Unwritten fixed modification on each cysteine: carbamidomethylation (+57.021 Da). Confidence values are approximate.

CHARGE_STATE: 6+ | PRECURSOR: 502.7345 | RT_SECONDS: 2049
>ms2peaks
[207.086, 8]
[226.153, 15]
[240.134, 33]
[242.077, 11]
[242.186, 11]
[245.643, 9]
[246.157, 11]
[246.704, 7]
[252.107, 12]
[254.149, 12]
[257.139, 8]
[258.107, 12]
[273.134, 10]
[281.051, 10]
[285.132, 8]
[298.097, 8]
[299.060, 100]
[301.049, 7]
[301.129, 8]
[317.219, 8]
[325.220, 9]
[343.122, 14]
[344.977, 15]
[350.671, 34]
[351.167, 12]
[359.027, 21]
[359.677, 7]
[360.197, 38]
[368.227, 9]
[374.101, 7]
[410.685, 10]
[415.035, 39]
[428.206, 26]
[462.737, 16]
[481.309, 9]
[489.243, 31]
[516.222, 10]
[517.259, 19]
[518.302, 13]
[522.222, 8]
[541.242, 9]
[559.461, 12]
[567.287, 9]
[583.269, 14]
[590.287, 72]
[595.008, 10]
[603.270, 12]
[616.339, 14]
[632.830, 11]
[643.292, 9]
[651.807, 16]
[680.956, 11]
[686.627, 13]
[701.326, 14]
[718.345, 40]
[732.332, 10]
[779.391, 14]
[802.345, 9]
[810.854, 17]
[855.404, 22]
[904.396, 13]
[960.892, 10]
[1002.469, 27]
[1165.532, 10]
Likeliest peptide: DSGTIKPAAIHNGEGTCHYFHQTENAR
Posterior probability: 99%
PTMs: only the fixed ones; Precursor mass error: -3.5 ppm; Bond coverage: 13 of 26; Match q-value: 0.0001
Peak labels: y2 246.16, y3 360.20, y4 489.24, y5 590.29, y6 718.35, y6(2+) 359.68, y7 855.40, y7(2+) 428.21, y8 1002.47, y9 1165.53, y9(2+) 583.27, y10(2+) 651.81, y13(2+) 810.85, y16(2+) 960.89, y17(3+) 686.63, b16(3+) 517.26, y6-NH3 701.33, y6-H2O(2+) 350.67, y6-NH3(2+) 351.17, y10-NH3(2+) 643.29, y13-NH3(2+) 802.35, b3-H2O 242.08, b4-H2O 343.12, internal-KP 226.15, internal-PAA 240.13, internal-IK 242.19, internal-HN 252.11, internal-FH-CO 257.14, internal-HY-CO 273.13, internal-FH 285.13, internal-CH 298.10, internal-HY 301.13, internal-KPAA 368.23

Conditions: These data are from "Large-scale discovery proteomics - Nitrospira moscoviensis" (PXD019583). Sample species: Nitrospira moscoviensis. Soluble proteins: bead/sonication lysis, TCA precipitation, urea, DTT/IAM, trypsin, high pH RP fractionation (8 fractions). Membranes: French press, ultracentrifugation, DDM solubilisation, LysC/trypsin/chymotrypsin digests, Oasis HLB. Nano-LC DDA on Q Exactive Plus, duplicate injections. Sample conditions: run type: fraction series; strain: M-1; genome: NZ_CP011801.1; material: cells; medium: NOB mineral salts medium with nitrite; setting: membrane bioreactor, steady state; extract: soluble protein fraction, high pH reversed-phase fractionated; fraction: high pH fraction 4. Protease for the digest: trypsin.